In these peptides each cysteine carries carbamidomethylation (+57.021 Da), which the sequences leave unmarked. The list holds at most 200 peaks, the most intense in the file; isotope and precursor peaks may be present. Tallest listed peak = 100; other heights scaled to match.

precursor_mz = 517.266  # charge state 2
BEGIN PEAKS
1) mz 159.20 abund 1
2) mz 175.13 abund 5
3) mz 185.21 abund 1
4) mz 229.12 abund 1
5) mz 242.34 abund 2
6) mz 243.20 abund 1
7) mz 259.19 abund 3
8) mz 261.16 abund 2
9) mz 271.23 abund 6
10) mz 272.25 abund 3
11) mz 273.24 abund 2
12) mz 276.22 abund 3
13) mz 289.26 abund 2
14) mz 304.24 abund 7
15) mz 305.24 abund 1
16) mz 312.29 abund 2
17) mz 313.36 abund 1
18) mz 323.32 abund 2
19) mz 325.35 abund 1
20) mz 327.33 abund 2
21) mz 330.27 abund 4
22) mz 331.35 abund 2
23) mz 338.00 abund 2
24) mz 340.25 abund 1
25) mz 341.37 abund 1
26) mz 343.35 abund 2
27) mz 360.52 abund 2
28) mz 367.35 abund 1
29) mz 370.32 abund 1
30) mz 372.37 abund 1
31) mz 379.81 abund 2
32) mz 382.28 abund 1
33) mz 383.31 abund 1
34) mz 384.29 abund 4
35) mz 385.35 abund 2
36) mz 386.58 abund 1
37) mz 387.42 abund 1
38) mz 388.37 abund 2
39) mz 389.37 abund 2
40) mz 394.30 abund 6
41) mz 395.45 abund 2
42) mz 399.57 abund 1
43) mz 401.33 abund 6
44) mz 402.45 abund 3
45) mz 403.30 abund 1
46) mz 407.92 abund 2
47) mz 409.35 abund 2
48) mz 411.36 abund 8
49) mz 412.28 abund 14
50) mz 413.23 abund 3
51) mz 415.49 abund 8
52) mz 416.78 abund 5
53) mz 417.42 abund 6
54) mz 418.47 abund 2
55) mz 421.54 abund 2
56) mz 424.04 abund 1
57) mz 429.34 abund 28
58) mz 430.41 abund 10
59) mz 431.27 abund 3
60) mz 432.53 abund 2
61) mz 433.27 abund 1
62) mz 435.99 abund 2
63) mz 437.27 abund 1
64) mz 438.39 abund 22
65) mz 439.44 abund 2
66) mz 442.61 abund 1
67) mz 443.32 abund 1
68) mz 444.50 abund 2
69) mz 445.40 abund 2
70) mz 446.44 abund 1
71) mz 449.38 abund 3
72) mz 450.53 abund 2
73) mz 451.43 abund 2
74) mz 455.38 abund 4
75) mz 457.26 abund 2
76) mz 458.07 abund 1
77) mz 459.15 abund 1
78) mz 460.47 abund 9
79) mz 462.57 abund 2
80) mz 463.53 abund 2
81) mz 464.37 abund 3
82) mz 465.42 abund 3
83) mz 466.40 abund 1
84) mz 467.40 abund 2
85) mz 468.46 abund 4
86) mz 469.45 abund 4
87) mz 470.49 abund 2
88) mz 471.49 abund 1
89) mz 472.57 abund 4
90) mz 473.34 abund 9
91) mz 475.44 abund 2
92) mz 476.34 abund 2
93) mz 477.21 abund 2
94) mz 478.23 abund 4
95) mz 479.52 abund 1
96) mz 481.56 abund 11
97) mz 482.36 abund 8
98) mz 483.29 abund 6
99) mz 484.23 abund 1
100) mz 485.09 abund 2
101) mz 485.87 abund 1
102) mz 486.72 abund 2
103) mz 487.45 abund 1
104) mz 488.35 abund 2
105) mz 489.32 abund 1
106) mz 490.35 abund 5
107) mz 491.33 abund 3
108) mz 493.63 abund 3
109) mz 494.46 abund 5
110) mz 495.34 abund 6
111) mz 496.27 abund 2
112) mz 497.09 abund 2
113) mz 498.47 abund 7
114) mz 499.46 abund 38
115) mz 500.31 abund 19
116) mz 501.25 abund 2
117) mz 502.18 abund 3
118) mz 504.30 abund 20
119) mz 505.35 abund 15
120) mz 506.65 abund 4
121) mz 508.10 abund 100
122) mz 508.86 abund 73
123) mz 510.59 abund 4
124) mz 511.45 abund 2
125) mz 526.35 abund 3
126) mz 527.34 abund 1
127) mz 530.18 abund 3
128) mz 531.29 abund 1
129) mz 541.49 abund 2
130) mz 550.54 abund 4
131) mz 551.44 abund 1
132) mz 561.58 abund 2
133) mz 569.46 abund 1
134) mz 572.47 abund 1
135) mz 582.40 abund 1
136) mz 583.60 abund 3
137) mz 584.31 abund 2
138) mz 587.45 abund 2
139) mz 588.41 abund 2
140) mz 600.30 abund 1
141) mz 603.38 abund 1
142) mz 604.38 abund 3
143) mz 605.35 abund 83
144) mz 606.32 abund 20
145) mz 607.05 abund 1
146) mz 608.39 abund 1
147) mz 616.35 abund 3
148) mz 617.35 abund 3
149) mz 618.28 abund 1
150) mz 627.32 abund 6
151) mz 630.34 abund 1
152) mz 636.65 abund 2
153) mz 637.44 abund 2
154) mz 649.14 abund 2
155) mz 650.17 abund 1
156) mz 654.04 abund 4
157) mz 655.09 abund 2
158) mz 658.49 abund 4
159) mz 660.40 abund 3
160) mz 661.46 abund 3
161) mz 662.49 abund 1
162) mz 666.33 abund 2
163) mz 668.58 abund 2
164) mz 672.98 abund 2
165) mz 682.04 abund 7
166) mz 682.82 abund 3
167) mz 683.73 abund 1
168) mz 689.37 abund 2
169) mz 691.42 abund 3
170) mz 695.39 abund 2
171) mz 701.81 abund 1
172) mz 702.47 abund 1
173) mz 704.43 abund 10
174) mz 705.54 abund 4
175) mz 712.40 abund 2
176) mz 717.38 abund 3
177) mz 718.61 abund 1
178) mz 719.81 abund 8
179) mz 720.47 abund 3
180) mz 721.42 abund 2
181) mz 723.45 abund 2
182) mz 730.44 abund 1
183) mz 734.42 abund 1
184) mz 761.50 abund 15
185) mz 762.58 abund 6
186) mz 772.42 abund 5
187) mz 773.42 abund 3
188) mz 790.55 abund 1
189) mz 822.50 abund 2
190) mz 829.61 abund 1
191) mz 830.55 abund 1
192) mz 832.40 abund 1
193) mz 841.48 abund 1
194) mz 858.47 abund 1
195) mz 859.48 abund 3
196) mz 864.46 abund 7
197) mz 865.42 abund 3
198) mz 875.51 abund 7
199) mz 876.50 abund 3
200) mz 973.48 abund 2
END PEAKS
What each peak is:
175.13  y1+
304.24  y2+
330.27  b4+
412.28  b5-NH3+
413.23  b5-NH3+ M+1
429.34  b5+
430.41  b5+ M+1
438.39  y8++
504.30  y4+
508.10  parent-H2O++
605.35  y5+
606.32  y5+ M+1
704.43  y6+
705.54  y6+ M+1
761.50  y7+
762.58  y7+ M+1
859.48  b9+
875.51  y8+
876.50  y8+ M+1
Call: ASNGVTSIER (prob. 99%)
Modified residues: none
Chemical formula: C41H72N14O17
Explained intensity: 38%
Backbone bonds with an ion: 7 of 9
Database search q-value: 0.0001
Observed mass: 1032.517 Da

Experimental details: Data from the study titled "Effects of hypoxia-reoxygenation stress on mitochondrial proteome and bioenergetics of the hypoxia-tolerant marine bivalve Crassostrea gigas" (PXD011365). Origin (species): Magallana gigas. The sample: material: gill mitochondria; extract: phosphoprotein-enriched mitochondrial proteins. The digestion used trypsin. Expect fragment mass errors of up to 0.5 m/z.